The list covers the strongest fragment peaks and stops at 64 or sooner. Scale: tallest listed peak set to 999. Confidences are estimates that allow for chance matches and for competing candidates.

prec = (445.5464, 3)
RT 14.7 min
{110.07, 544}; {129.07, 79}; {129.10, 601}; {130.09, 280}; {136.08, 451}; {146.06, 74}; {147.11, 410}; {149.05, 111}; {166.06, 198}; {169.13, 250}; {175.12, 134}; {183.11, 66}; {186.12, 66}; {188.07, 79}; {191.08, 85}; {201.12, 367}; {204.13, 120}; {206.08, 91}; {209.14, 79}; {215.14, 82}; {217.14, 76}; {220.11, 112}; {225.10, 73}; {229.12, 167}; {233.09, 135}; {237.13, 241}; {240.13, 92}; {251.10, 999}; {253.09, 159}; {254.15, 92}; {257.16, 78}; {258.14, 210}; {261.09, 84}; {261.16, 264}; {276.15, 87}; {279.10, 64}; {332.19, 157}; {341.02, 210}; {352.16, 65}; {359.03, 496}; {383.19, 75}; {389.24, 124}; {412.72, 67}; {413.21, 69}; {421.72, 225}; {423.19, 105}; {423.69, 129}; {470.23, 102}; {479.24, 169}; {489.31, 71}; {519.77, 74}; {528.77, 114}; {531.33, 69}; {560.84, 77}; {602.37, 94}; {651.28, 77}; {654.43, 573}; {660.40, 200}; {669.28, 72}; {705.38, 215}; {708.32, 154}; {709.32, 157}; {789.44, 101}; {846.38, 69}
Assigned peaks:
ion	m/z
y1	147.11
y4	489.31
y6	705.38
y7(2+)	421.72
y8(2+)	479.24
y9(2+)	528.77
b2	279.10
y1-H2O	129.10
y1-NH3	130.09
y2-H2O	257.16
y2-NH3	258.14
y7-H2O(2+)	412.72
y7-NH3(2+)	413.21
y8-H2O(2+)	470.23
y9-H2O(2+)	519.77
b2-H2O	261.09
a2	251.10
internal VDH	352.16
H immonium	110.07
Y immonium	136.08
Interpretation: DYVDHSETLQK
ID confidence: 99%
Modified residues: none
Formula: C57H87N15O22
Monoisotopic mass: 1333.6150 Da
Precursor error: +1.8 ppm
Matched intensity: 44%
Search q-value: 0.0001
Protein's organism: Homo sapiens

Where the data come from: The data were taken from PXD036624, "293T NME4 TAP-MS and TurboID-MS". Sample organism: Homo sapiens. enzyme=trypsin. MS instrument: Q Exactive HF | fragmentation: HCD.